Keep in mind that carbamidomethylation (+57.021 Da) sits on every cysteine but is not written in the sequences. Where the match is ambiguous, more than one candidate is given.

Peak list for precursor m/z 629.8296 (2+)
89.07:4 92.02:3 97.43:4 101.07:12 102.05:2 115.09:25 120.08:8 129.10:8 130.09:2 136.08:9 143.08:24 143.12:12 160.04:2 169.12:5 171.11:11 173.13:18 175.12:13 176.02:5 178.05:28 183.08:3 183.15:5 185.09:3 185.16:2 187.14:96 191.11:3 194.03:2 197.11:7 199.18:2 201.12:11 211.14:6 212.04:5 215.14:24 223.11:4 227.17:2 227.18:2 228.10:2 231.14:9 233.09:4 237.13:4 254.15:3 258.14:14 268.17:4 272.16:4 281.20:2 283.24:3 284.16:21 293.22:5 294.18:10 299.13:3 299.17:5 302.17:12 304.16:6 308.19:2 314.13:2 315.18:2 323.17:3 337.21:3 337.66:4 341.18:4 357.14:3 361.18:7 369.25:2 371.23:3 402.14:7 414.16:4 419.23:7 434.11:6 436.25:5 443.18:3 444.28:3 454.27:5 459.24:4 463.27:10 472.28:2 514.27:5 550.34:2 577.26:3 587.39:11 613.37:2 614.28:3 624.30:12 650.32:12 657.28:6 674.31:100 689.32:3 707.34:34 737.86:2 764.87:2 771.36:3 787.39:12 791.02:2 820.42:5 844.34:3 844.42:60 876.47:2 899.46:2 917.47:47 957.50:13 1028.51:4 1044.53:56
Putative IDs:
  TISIGLPSEEGR, probability 90%
Mods: none
Precursor error: -9.4 ppm
Explained intensity: 54%
Observed mass: 1257.645 Da
Peak labels: [(102.05, "imm(E)"), (143.12, "internal-IG-CO"), (171.11, "internal-IG"), (173.13, "internal-IS-CO"), (175.12, "y1"), (183.15, "internal-LP-CO"), (185.09, "internal-PS"), (187.14, "a2"), (201.12, "internal-IS"), (211.14, "internal-LP"), (215.14, "b2"), (258.14, "internal-SIG"), (268.17, "internal-GLP"), (284.16, "b3-H2O"), (302.17, "b3"), (314.13, "internal-PSE"), (337.66, "y6++"), (361.18, "y3"), (371.23, "internal-ISIG"), (443.18, "internal-PSEE"), (444.28, "a5"), (454.27, "b5-H2O"), (472.28, "b5"), (577.26, "y5"), (657.28, "y6-NH3"), (674.31, "y6"), (787.39, "y7"), (844.42, "y8"), (957.50, "y9"), (1044.53, "y10")]

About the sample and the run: Sample conditions: organism: Physcomitrella patens. Proteolysis: trypsin. Run on Q Exactive.